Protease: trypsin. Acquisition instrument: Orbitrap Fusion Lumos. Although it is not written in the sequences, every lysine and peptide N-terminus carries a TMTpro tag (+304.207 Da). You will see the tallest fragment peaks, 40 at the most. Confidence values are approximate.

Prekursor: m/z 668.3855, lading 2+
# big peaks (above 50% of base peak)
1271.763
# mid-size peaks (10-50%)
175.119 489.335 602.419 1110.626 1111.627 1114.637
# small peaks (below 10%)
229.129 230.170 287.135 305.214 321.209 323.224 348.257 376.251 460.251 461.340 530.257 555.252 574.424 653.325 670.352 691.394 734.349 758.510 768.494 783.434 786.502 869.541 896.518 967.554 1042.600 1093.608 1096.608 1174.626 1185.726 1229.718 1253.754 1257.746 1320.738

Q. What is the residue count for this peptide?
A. 9 residues.

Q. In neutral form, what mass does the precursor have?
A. The neutral mass is 1334.756 Da, from (m/z − 1.00728) × 2.

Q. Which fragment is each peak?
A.
602.419 b3
175.119 y1
489.335 b2
376.251 b1
670.352 y6-CH4SO
896.518 y8-CH4SO
305.214 tag ion
783.434 y7-CH4SO
786.502 b5
348.257 a1
768.494 b5-H2O
574.424 a3
734.349 y6
287.135 y2-NH3
461.340 a2
758.510 a5
869.541 b6-CH4SO

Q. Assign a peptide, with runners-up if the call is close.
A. ALLPSM[+15.9949]VER
Estimated confidence: very strong

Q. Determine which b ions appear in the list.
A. b1, b2, b3 and b5.

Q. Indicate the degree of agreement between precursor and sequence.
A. Error +0.9 ppm vs. calculated m/z 668.3849.

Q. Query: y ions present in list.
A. y1 and y6.

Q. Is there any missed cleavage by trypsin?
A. Zero.